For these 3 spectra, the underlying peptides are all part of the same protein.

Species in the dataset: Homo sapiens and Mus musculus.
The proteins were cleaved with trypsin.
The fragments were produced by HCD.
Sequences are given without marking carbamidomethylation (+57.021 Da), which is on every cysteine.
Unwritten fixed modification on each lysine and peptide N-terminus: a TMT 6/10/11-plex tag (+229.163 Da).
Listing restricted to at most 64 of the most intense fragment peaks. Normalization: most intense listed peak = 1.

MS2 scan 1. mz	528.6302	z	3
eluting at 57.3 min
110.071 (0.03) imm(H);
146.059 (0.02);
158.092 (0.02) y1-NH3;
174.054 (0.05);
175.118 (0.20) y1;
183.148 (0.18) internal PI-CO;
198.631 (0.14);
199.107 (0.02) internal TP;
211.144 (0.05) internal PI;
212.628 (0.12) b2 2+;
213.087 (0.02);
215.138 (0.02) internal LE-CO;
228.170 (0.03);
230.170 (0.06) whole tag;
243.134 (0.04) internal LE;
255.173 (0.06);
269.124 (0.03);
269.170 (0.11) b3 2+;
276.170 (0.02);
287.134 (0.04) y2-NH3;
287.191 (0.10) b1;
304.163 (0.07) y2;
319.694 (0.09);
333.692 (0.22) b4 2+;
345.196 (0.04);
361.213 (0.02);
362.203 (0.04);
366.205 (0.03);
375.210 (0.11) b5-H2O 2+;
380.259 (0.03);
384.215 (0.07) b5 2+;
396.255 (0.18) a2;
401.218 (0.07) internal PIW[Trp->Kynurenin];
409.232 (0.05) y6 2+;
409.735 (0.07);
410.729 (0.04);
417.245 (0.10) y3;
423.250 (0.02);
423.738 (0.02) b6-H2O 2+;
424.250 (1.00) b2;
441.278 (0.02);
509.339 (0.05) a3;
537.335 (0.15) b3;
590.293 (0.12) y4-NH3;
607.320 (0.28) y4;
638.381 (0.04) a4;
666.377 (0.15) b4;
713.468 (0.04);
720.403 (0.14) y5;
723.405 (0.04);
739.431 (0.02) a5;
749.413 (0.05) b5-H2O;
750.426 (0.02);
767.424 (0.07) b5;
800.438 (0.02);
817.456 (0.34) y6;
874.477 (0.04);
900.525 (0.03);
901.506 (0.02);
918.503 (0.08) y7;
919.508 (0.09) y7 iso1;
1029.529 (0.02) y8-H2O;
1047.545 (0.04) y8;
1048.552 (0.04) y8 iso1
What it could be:
- GHLETPIW[Trp->Kynurenin]IER (probable)

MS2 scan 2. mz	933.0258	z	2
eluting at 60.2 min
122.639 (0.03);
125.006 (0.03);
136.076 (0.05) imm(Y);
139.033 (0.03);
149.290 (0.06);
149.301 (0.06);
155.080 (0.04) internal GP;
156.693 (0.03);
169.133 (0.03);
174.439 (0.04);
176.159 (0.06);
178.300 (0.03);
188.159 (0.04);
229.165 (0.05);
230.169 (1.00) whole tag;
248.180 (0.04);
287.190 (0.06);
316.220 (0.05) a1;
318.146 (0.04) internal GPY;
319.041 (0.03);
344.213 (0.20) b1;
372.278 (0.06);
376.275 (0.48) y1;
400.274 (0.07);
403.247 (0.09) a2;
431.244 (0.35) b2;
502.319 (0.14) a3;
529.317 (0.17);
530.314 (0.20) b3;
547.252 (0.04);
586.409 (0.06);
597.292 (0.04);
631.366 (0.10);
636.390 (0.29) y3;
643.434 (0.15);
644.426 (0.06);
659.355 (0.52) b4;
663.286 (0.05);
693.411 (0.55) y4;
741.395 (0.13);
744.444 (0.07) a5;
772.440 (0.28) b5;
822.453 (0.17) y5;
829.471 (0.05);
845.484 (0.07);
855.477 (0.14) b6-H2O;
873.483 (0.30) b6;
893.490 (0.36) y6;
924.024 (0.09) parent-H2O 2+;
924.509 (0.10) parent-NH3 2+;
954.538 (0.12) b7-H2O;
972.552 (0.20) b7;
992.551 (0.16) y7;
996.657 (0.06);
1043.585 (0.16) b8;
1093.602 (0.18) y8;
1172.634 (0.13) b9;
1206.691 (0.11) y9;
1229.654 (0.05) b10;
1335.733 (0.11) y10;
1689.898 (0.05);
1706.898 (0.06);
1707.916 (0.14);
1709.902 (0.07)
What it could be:
- NSVELTVAEGPYK (secure)

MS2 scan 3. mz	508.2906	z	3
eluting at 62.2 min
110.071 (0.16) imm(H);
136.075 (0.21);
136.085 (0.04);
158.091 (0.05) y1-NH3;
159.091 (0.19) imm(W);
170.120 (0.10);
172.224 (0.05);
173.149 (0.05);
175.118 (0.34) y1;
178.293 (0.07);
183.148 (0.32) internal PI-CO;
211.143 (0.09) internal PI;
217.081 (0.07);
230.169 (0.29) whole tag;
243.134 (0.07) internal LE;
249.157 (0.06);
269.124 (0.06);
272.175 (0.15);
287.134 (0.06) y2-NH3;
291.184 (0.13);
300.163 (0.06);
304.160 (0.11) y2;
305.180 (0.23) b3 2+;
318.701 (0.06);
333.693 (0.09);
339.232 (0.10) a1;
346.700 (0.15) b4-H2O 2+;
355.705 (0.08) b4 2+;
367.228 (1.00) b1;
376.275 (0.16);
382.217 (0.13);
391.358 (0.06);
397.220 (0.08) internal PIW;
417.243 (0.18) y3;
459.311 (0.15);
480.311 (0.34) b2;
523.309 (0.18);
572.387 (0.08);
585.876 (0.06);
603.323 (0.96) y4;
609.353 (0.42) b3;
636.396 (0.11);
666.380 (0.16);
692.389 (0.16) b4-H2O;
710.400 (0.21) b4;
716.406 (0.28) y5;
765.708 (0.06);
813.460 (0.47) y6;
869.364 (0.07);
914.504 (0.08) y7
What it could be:
- HLETPIWIER (secure)

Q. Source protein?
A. Neutral alpha-glucosidase AB (Ganab, Q8BHN3, Mus musculus).

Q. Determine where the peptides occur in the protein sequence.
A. NSVELTVAEGPYK (136-148), GHLETPIWIER (881-891), HLETPIWIER (882-891).

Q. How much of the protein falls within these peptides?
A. Coverage = 24/944 residues = 3%.